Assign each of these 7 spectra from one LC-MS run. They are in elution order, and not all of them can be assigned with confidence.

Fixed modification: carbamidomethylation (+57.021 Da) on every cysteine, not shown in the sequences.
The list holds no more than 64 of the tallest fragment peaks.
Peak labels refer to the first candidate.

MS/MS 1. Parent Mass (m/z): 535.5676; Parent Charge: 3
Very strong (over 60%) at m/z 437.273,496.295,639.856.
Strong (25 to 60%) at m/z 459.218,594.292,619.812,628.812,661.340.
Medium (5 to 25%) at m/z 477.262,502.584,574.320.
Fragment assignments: 477.262 [y4], 574.320 [y5], 661.340 [y6], 594.292 [y11^2], 628.812 [y12-H3PO4^2]
Proposed peptide: SYS(ph)PDGKESPSDKK, probability 0.85; something unlisted, probability 0.15
Modified residues: phosphorylation on S3; Molecular formula: C64H102N17O29P; Protein match: Matrin-3 (MATR3, P43243); Residues: 596-609; Organism: Homo sapiens; Neutral mass: 1603.681 Da

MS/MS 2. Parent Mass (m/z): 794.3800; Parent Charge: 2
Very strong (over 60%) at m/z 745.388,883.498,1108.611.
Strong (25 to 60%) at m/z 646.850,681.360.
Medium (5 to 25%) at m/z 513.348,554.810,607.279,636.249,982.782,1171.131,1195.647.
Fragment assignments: 513.348 [y4], 883.498 [y8], 1108.611 [y10], 554.810 [y10^2], 1195.647 [y11], 646.850 [y12^2], 681.360 [y13-H3PO4^2], 607.279 [b7-H3PO4], 745.388 [precursor-H3PO4^2]
Proposed peptide: AGS(ph)PSPQPSGELPRK, probability 0.85; something unlisted, probability 0.15
Modified residues: phosphorylation on S3; Molecular formula: C64H107N20O25P; Protein match: Rho GTPase-activating protein 45 (ARHGAP45, Q92619); Residues: 21-35; Organism: Homo sapiens; Neutral mass: 1586.745 Da

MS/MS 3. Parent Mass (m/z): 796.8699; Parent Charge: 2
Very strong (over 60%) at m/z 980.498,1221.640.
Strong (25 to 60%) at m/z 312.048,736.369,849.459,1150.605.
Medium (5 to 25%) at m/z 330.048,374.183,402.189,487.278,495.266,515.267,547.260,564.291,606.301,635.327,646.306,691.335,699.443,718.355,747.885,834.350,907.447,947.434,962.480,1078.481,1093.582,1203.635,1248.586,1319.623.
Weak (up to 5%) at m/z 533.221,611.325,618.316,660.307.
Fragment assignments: 495.266 [y4], 834.350 [y7], 947.434 [y8], 1078.481 [y9], 1248.586 [y11], 1319.623 [y12], 660.307 [y12^2], 515.267 [b5], 646.306 [b6], 564.291 [y5-H3PO4], 635.327 [y6-H3PO4], 736.369 [y7-H3PO4], 849.459 [y8-H3PO4], 980.498 [y9-H3PO4], 1093.582 [y10-H3PO4], 1150.605 [y11-H3PO4], 1221.640 [y12-H3PO4], 611.325 [y12-H3PO4^2], 691.335 [y13-H3PO4^2], 747.885 [precursor-H3PO4^2]
Proposed peptide: LCAGIMITAS(ph)HNPK, probability 0.95
Modified residues: phosphorylation on S10; Molecular formula: C64H110N19O22PS2; Protein match: Phosphopentomutase (PGM2, Q96G03); Residues: 156-169; Organism: Homo sapiens; Neutral mass: 1591.725 Da

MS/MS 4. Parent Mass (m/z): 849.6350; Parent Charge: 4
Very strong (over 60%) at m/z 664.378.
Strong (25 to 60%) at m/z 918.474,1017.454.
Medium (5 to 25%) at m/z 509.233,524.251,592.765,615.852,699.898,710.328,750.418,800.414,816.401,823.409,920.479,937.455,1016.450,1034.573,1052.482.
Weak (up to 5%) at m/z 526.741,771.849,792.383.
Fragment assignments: 1034.573 [y9], 615.852 [y11^2], 664.378 [y12^2], 699.898 [y13^2], 750.418 [y14^2], 509.233 [b6-H3PO4], 937.455 [b10-H3PO4]
Proposed peptide: GT(ph)EAPAVVTEEEDDDEETAPPVIAPRPDHTK, probability 0.35; GTEAPAVVT(ph)EEEDDDEETAPPVIAPRPDHTK, probability 0.20; something unlisted, probability 0.45
The site of the modification is ambiguous.
Neutral mass: 3394.511 Da

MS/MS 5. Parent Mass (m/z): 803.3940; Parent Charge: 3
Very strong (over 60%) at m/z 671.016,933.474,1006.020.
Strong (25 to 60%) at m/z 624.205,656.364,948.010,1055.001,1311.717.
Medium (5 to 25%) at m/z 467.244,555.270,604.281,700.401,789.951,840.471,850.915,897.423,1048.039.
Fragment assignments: 700.401 [y6], 1311.717 [y12], 656.364 [y12^2], 789.951 [y15^2], 840.471 [y16^2], 948.010 [y19^2], 1048.039 [y21-H3PO4^2]
Proposed peptide: TNS(ph)MGSATGPLPGTKVEPTVLDR, probability 0.60; T(ph)NSMGSATGPLPGTKVEPTVLDR, probability 0.20; TNSMGS(ph)ATGPLPGTKVEPTVLDR, probability 0.05
The site of the modification is ambiguous.
Protein match: Zinc finger protein 609 (ZNF609, O15014); Residues: 465-487; Organism: Homo sapiens; Neutral mass: 2407.160 Da

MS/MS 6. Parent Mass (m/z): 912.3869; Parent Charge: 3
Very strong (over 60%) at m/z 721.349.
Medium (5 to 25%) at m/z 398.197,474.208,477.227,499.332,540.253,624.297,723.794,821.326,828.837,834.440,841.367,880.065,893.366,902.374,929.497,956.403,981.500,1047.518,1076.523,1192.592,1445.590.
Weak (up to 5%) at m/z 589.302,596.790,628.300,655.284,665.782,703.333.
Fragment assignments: 477.227 [y5], 624.297 [y6], 721.349 [y7], 834.440 [y8], 981.500 [y9], 1192.592 [y11], 703.333 [y7-H2O], 540.253 [b5-H3PO4], 655.284 [b6-H3PO4], 841.367 [b7-H3PO4], 665.782 [b11-H3PO4^2], 828.837 [b14-H3PO4^2], 902.374 [b15-H3PO4^2]
Proposed peptide: GS(ph)YHLDWDKMDDPNFIPFGGDTK, probability 0.99
Modified residues: phosphorylation on S2; Molecular formula: C120H168N29O41PS; Protein match: Transforming acidic coiled-coil-containing protein 3 (TACC3, Q9Y6A5); Residues: 401-423; Organism: Homo sapiens; Neutral mass: 2734.139 Da

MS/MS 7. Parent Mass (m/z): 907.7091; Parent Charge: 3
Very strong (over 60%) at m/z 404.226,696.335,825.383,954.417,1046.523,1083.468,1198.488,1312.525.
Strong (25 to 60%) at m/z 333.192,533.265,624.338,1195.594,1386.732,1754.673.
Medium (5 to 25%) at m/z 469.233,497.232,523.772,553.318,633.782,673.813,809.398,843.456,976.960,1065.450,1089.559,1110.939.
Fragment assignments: 333.192 [y2], 404.226 [y3], 533.265 [y4], 696.335 [y5], 825.383 [y6], 954.417 [y7], 1083.468 [y8], 1198.488 [y9], 1312.525 [y10], 1065.450 [y8-H2O], 1754.673 [y14-H2O], 624.338 [b7-H3PO4]
Proposed peptide: S(ph)LAALDALNTDDENDEEEYEAWK, probability 0.50; SLAALDALNT(ph)DDENDEEEYEAWK, probability 0.40
The site of the modification is ambiguous.
Protein match: Microfibrillar-associated protein 1 (MFAP1, P55081); Residues: 258-280; Organism: Homo sapiens; Neutral mass: 2720.105 Da

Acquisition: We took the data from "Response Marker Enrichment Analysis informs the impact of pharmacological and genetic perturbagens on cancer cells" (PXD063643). Source organism: Homo sapiens. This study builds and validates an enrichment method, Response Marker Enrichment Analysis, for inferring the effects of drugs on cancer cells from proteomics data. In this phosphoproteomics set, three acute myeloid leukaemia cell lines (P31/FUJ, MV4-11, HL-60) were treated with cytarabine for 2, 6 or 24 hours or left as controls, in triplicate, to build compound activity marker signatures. Experimental condition: strain: HL-60; material: acute myeloid leukaemia cell line cells; health: acute myeloid leukaemia; treatment: cytarabine; dose: 2 µM; time: 2 h; extract: phosphopeptide enrichment (TiO2). Digestion of the proteins employed trypsin. Instrument of acquisition: Q Exactive.